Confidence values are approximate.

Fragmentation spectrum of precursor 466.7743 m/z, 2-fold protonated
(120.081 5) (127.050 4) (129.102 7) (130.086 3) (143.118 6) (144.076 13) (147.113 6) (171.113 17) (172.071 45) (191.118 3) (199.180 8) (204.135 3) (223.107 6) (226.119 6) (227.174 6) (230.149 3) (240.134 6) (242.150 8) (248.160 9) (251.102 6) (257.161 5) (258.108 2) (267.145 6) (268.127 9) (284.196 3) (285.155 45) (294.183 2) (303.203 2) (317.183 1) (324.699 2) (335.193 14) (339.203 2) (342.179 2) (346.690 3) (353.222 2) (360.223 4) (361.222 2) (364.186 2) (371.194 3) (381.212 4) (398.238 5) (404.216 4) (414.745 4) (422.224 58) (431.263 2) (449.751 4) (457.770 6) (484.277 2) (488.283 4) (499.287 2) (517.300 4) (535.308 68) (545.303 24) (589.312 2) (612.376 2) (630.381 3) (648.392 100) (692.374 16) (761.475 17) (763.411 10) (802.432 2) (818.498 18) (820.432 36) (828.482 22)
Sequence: NGLLISSTK
ID confidence: confident
Lower-ranked matches: n/a
PTMs: none | Elemental formula: C40H73N11O14 | Calculated mass: 931.5338 Da | Precursor mass error: +0.2 ppm | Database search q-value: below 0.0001 | Protein: 3-oxoacyl-[acyl-carrier-protein] synthase 2 (Amuc_1327, B2UKM8) | Residues: 330-338 | Organism: Akkermansia muciniphila | Neutral mass: 931.534 Da
Marked peaks: 147.113 -> y1 | 248.160 -> y2 | 335.193 -> y3 | 422.224 -> y4 | 535.308 -> y5 | 648.392 -> y6 | 324.699 -> y6^2 | 761.475 -> y7 | 818.498 -> y8 | 172.071 -> b2 | 285.155 -> b3 | 398.238 -> b4 | 129.102 -> y1-H2O | 130.086 -> y1-NH3 | 230.149 -> y2-H2O | 317.183 -> y3-H2O | 404.216 -> y4-H2O | 517.300 -> y5-H2O | 630.381 -> y6-H2O | 267.145 -> b3-H2O | 268.127 -> b3-NH3 | 381.212 -> b4-NH3 | 144.076 -> a2 | 257.161 -> a3 | 457.770 -> prec-H2O^2 | 199.180 -> internal-LL-CO | 227.174 -> internal-LL | 284.196 -> internal-GLL
Probably co-isolated: IGAFGGAGVGK (2+), giving 171.113 -> b2 | 204.135 -> y2 | 242.150 -> b3 | 303.203 -> y3 | 360.223 -> y4 | 431.263 -> y5 | 488.283 -> y6 | 545.303 -> y7 | 692.374 -> y8 | 763.411 -> y9 | 820.432 -> y10

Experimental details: Taxonomy: Akkermansia muciniphila ATCC BAA-835. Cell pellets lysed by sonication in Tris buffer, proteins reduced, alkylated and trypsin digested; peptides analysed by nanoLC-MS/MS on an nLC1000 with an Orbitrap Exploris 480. The sample: strain: MucT (ATCC BAA-835); material: cells; medium: basal medium; treatment: vehicle control; time: 12 h. Digestion was done with trypsin. MS2 spectra: HCD, acquired on Orbitrap Exploris 480.